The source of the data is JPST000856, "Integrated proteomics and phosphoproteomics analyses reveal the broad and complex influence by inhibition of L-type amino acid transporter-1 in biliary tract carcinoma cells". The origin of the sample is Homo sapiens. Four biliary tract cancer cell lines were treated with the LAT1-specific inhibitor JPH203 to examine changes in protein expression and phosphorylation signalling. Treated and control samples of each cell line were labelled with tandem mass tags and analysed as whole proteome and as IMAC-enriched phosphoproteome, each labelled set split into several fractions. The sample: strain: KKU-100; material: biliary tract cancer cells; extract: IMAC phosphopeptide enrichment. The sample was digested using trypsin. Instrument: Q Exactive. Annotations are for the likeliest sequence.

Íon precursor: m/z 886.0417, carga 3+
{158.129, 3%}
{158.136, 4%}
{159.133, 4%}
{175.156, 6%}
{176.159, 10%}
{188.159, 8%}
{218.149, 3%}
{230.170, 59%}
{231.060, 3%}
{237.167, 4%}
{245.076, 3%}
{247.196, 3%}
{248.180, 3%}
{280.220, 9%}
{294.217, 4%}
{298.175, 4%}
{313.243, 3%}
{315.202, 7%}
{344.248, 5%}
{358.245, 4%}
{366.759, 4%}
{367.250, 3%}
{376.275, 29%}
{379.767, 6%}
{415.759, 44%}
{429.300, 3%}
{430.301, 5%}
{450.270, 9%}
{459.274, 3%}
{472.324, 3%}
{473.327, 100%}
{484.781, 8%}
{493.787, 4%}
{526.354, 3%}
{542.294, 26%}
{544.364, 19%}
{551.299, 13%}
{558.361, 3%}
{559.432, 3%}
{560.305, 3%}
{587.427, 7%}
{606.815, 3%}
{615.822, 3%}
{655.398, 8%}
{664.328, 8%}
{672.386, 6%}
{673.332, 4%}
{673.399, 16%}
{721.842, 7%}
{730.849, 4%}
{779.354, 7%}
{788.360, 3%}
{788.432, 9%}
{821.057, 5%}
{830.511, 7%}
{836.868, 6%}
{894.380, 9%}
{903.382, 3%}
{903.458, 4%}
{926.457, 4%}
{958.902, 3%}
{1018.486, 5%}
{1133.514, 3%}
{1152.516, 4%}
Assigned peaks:
  230.170 intact tag
  231.060 DD internal
  237.167 y2^2
  245.076 DE internal
  294.217 b1^2
  358.245 b2^2
  376.275 y1
  415.759 b3^2
  450.270 b4-H3PO4^2
  473.327 y2
  526.354 y3-H2O
  544.364 y3
  559.432 a1
  587.427 b1
  655.398 y4-H2O
  788.432 y5
  830.511 b3
  903.458 y6
  1018.486 y7
  1133.514 y8
Interpretation: (tmt)-K(tmt)QDS(ph)S(ph)DEDDDDDEAPK(tmt)
Estimated probability: 0.99
Modifications: a TMT 6/10/11-plex tag on the N-terminus, a TMT 6/10/11-plex tag on K1, phosphorylation on S4, phosphorylation on S5 and a TMT 6/10/11-plex tag on K16
Elemental formula: C93[13C]12H167N22[15N]3O50P2
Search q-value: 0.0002
From protein: Chromodomain-helicase-DNA-binding protein 2 (CHD2, O14647)
Protein positions: 204-219
Protein's organism: Homo sapiens